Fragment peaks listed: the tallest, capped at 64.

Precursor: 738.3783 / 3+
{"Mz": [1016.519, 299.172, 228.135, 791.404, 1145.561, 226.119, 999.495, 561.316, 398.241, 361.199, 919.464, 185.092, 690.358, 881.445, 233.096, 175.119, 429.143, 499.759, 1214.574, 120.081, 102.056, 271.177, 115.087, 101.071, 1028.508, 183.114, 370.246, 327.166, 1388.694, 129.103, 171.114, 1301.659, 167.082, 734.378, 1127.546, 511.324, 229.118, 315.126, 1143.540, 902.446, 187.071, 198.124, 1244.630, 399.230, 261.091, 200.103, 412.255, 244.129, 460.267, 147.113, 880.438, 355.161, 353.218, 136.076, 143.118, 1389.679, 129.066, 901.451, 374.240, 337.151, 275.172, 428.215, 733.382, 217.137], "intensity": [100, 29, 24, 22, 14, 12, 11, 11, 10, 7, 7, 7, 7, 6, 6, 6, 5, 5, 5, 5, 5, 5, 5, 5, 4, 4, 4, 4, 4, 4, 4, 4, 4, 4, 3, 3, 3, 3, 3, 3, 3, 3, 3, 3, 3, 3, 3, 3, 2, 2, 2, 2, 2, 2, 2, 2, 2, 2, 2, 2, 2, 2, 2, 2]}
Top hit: GAVAVLDAQSGVEPQTETVWR 0.99
PTMs: none
Chemical formula: C96H153N27O33
Theoretical neutral mass: 2212.1124 Da
Precursor mass error: +0.3 ppm
Bonds covered: 17 of 20
From protein: Elongation factor G (fusA, P80868)
Location: 101-121
Organism: Bacillus subtilis
Peptide ends: one end was not made by the enzyme
Order not shown by the fragments: G1-A2, D7-Q9
Peak identities:
ion	m/z
y8	1016.519
b4	299.172
b3	228.135
y6	791.404
y9	1145.561
internal PQ	226.119
y8-NH3	999.495
y4	561.316
b5	398.241
y2	361.199
y7	919.464
y5	690.358
y1	175.119
y8-H2O++	499.759
imm. E	102.056
a4	271.177
a2	101.071
a5	370.246
internal PQT	327.166
y12	1388.694
internal AV	171.114
y11	1301.659
y9-H2O	1127.546
b6	511.324
internal LD	229.118
y7-NH3	902.446
internal DA	187.071
internal PQ-CO	198.124
y10	1244.630
internal AQ	200.103
internal SGV	244.129
y3	460.267
internal EPQ	355.161
internal AV-CO	143.118
b2	129.066
y7-H2O	901.451
internal EPQ-H2O	337.151
internal LDAQ	428.215

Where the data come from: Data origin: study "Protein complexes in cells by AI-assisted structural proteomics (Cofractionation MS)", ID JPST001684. Sample source (organism): Bacillus subtilis subsp. subtilis str. 168. The sample: strain: 168. Protease used: trypsin. Instrument for these spectra: Q Exactive.